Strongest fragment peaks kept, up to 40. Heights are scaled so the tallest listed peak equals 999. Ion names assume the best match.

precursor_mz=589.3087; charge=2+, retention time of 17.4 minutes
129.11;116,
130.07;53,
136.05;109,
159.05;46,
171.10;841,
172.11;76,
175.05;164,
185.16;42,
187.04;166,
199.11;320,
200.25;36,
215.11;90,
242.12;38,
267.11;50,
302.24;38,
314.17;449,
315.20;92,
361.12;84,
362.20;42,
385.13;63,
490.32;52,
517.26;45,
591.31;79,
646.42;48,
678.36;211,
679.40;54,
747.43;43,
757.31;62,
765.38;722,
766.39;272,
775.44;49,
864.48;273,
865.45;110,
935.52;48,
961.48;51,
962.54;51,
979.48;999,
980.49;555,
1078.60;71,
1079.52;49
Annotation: y1 (175.05), y3 (361.12), y5 (591.31), y6 (678.36), y7 (765.38), y8 (864.48), y9 (979.48), y10 (1078.60), b2 (199.11), b3 (314.17), y7-H2O (747.43), y9-H2O (961.48), y9-NH3 (962.54), a2 (171.10), a4 (385.13), y6 M+1 (679.40), y7 M+1 (766.39), y8 M+1 (865.45), y9 M+1 (980.49), y10 M+1 (1079.52)
Interpretation: VVN(deam)VSSTESVR - 99%
Modifications: deamidation on N3
Molecular formula: C48H84N14O20
Theoretical neutral mass: 1176.5986 Da
Error: +3.6 ppm
Explained intensity: 81%
Bond coverage: 8 of 10
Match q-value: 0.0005
Order not fixed by the main ion series: T7-E8, S9-V10

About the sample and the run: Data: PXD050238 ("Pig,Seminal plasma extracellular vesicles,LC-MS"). The material is from Sus scrofa domesticus. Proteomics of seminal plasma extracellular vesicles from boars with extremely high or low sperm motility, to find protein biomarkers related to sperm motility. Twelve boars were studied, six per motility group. Extracellular vesicles isolated from seminal plasma by differential ultracentrifugation and 0.22 µm filtration; lysed in 8 M urea, reduced, alkylated, trypsin-digested by FASP; C18 nano-LC with 12-step separation on Orbitrap Fusion, data-dependent MS/MS. Experimental condition: strain: Yorkshire; material: seminal plasma extracellular vesicles; extract: ultracentrifugation-isolated vesicles, urea lysis, FASP trypsin digest. Digestion was done with trypsin. Which instrument and fragmentation? Orbitrap Fusion and HCD. Fragment m/z values are accurate only to about 0.5.